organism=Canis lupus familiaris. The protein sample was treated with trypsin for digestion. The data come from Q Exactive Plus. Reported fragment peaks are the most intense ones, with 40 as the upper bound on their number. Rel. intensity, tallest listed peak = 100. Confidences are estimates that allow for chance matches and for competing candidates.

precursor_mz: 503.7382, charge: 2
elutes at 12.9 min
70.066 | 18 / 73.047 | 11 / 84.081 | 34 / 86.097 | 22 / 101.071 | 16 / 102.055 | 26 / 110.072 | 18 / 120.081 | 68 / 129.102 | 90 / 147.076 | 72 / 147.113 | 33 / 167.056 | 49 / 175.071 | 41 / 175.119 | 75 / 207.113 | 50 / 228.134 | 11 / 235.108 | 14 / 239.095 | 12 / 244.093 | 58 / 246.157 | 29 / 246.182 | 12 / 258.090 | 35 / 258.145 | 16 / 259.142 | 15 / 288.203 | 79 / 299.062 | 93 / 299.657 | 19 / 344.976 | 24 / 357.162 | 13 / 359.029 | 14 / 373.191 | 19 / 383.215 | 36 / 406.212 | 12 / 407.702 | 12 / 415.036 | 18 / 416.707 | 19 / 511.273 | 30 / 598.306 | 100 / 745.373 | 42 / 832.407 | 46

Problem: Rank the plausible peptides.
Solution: SSSFSQHAR (almost certain, 99%)

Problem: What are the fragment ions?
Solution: y1 = 175.119, y2 = 246.157, y3 = 383.215, y4 = 511.273, y5 = 598.306, y5++ = 299.657, y6 = 745.373, y6++ = 373.191, y7 = 832.407, y7++ = 416.707, b2 = 175.071, y7-H2O++ = 407.702, b3-H2O = 244.093, a2 = 147.076, SF-CO internal = 207.113, SF internal = 235.108, imm. Q = 101.071, imm. H = 110.072, imm. F = 120.081

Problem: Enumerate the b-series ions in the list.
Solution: b2.

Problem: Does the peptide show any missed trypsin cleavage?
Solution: It has none.

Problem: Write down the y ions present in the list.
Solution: y1, y2, y3, y4, y5, y6 and y7.